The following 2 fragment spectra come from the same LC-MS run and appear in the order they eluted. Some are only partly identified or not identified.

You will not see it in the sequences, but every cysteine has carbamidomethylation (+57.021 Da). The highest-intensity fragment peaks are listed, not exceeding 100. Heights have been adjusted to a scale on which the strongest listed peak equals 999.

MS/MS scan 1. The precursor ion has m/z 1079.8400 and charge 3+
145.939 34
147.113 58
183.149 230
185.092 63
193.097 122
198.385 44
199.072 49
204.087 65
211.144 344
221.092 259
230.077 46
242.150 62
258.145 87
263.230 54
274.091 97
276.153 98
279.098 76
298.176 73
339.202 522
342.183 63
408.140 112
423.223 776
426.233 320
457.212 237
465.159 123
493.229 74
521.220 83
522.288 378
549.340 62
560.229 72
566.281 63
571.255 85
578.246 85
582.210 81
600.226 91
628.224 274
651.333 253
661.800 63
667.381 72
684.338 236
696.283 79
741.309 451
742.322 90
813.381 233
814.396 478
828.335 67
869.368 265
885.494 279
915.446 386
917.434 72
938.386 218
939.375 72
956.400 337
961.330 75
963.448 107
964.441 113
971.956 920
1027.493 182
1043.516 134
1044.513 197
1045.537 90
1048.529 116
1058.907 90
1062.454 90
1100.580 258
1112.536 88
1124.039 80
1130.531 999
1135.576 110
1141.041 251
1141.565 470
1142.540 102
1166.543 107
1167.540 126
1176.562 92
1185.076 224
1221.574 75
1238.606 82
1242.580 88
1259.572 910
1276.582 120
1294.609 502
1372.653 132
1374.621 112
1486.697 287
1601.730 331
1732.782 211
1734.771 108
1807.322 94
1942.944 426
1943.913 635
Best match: GYEDYLQSPLQPLMDNLESQTYEVFEK isolated at M+1
Assignment confidence: 90%
Chemical formula: C145H214N32O50S
Calculated mass: 3235.4907 Da
Share of listed intensity explained: 75%
From protein: Protein arginine N-methyltransferase 5 (PRMT5, O14744)
Protein positions: 303-329
Protein's organism: Homo sapiens
What each peak is: y1 (147.113), int PL-CO (183.149), int SP (185.092), a2 (193.097), int PL (211.144), b2 (221.092), int DN (230.077), int LQ (242.150), y2-H2O (258.145), y2 (276.153), int DY (279.098), int SPL (298.176), int PLQ (339.202), int PLM (342.183), int YED (408.140), y3 (423.223), int LQSP (426.233), int PLMD (457.212), b4 (465.159), int TYEV (493.229), int EDYL (521.220), y4 (522.288), int PLQPL (549.340), int PLMDN (571.255), a5 (600.226), b5 (628.224), y5 (651.333), int PLMDNL (684.338), b6 (741.309), y6 (814.396), b7 (869.368), y7 (915.446), b8-H2O (938.386), b8-NH3 (939.375), b8 (956.400), y16-NH3²⁺ (963.448), y16²⁺ (971.956), y17-NH3²⁺ (1027.493), y8 (1043.516), y8 iso1 (1044.513), y9-H2O (1112.536), y9 (1130.531), y19²⁺ (1141.041), b10 (1166.543), b10 iso1 (1167.540), y10 (1259.572), b11-H2O (1276.582), b11 (1294.609), y11 (1372.653), b12-NH3 (1374.621), y12 (1486.697), y13 (1601.730), y14 (1732.782), y16 (1942.944)

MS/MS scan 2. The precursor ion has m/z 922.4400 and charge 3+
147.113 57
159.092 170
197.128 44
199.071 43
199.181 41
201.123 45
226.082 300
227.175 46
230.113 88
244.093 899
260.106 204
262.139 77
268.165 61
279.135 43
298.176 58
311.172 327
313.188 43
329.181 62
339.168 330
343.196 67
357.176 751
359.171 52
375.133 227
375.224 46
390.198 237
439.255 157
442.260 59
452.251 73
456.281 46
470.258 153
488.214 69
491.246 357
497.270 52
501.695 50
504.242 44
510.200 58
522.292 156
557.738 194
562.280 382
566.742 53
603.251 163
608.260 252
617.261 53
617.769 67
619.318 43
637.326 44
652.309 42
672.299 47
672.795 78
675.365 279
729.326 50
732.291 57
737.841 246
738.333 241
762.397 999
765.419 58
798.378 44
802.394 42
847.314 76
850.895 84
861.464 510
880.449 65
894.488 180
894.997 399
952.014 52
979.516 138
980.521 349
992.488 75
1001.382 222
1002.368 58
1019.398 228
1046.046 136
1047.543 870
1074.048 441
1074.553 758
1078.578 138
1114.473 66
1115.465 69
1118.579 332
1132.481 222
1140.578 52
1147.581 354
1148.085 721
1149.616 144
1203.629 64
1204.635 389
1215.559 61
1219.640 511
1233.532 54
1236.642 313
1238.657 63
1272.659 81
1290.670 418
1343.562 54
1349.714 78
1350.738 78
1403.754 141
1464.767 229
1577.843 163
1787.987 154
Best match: MQDLDEDATLTQ(+0.98)LATAWVSLATGGEK
Assignment confidence: 50%
Also possible: MQDLDEDATLTQLATAWVSLATGGEK isolated at M+1 (prob. 50%)
From protein: Coatomer subunit epsilon (COPE, O14579)
Protein positions: 172-197
Protein's organism: Homo sapiens
What each peak is (top candidate): y1 (147.113), immonium W (159.092), int ATG (230.113), b2 (260.106), y7-H2O²⁺ (329.181), int LATG (343.196), int TAW (359.171), b3 (375.133), y4 (390.198), b4 (488.214), y5 (491.246), y6 (562.280), b5 (603.251), y13-NH3²⁺ (637.326), y7 (675.365), b6 (732.291), y8 (762.397), b7 (847.314), y9 (861.464), b9-H2O (1001.382), b9-NH3 (1002.368), b9 (1019.398), y10 (1047.543), b10-H2O (1114.473), b10-NH3 (1115.465), y11 (1118.579), b10 (1132.481), y12 (1219.640), b11 (1233.532), y13-H2O (1272.659), y13 (1290.670), y14 (1403.754)
Probably co-isolated: ENILFGMGNPLLDISAVVDKDFLDK, 3+, precursor 921.81. Ions: b2 (244.093), y2 (262.139), b3 (357.176), y3 (375.224), b4 (470.258), y4 (522.292), y6 (765.419), y9 (1078.578), y10 (1149.616), y11 (1236.642), y14 (1577.843), y16 (1787.987)

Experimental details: Derived from Homo sapiens. Proteolytic enzyme: trypsin. The fragmentation method was HCD.